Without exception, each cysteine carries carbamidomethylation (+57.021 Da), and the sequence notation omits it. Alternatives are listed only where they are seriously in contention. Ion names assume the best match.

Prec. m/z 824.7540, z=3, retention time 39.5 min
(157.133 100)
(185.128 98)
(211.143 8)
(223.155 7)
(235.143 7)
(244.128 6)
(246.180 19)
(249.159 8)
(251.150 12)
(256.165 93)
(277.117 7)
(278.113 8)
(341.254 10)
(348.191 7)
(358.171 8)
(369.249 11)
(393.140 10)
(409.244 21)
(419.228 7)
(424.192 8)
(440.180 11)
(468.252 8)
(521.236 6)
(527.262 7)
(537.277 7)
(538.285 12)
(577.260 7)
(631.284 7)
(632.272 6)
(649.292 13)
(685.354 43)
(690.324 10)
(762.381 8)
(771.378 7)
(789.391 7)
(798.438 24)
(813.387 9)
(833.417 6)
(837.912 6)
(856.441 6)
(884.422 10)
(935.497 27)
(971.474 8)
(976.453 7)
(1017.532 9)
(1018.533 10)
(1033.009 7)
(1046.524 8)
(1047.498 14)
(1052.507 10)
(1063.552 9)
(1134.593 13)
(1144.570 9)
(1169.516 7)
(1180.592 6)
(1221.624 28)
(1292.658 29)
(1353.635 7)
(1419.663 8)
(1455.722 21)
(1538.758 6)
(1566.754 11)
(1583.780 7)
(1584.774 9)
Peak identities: 246.180 -> y2 +VK | 409.244 -> y3 +Y | 538.285 -> y4 +E | 685.354 -> y5 +F | 798.438 -> y6 +I | 935.497 -> y7 +H | 468.252 -> y7++ | 1063.552 -> y8 +Q | 1134.593 -> y9 +A | 1221.624 -> y10 +S | 1292.658 -> y11 +A | 1455.722 -> y12 +Y | 1583.780 -> y13 +Q | 856.441 -> y14++ +K | 1052.507 -> y17++ +YND | 1144.570 -> y19++ +AL | 185.128 -> b2 +AL | 256.165 -> b3 +A | 369.249 -> b4 +L | 1017.532 -> b9 | 1180.592 -> b10 +Y | 837.912 -> b15++ | 1046.524 -> y8-NH3 | 1566.754 -> y13-NH3 | 157.133 -> a2 | 341.254 -> a4 | 223.155 -> HI-CO internal | 244.128 -> DK internal | 251.150 -> HI internal | 277.117 -> FE internal | 278.113 -> YN internal | 348.191 -> ALY internal | 358.171 -> NDK internal | 393.140 -> YND internal | 424.192 -> SAQH internal | 440.180 -> FEY internal | 521.236 -> YNDK internal | 527.262 -> HIFE internal | 1018.533 -> b9 isotope | 1584.774 -> y13 isotope
Proposed peptides:
* ALALYNDKQYASAQHIFEYVK | high, 99%
PTMs: none; Formula: C115H170N28O33; Calculated mass: 2471.2485 Da; Intensity explained: 80%; Bond coverage: 16 of 20; Protein match: Tetratricopeptide TPR_2 repeat protein (Fjoh_2246, A5FHQ3); Organism: Flavobacterium johnsoniae; Neutral mass: 2471.240 Da; Residues whose order the peaks leave open: A1-L2, Y5-D7, V20-K21

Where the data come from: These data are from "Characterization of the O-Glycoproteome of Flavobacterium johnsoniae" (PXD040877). The sample derives from Flavobacterium johnsoniae UW101. Recorded for this sample: strain: UW101; extract: SDS-PAGE gel bands, trypsin digest. Cleaved with trypsin. The peptides were measured on Orbitrap Fusion Lumos.